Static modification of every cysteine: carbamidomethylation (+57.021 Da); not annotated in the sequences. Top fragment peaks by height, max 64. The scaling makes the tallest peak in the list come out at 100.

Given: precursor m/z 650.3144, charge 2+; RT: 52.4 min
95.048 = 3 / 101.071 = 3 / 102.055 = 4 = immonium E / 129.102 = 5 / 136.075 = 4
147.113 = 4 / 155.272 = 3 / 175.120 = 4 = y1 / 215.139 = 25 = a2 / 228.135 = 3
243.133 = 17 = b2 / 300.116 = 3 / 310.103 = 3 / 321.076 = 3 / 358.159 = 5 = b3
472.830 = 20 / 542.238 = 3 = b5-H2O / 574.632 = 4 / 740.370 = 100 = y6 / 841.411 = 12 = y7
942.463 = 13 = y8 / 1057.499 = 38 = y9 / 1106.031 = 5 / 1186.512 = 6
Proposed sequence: IEDTTPSSFFR
Estimated confidence: almost certain, 99%
PTMs: none
Precursor mass error: -0.0 ppm
Matched intensity: 76%
Bonds covered: 5 of 10
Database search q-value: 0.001
Protein match: PiggyBac transposable element-derived protein domain-containing protein (GSPATT00018551001, A0DMT0)
Position in protein: 282-292
Neutral mass: 1298.614 Da

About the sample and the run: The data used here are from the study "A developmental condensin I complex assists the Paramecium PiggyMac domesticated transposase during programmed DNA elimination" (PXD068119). Sample organism: Paramecium tetraurelia. Proteolysis: trypsin. Mass spectrometer: timsTOF Pro 2.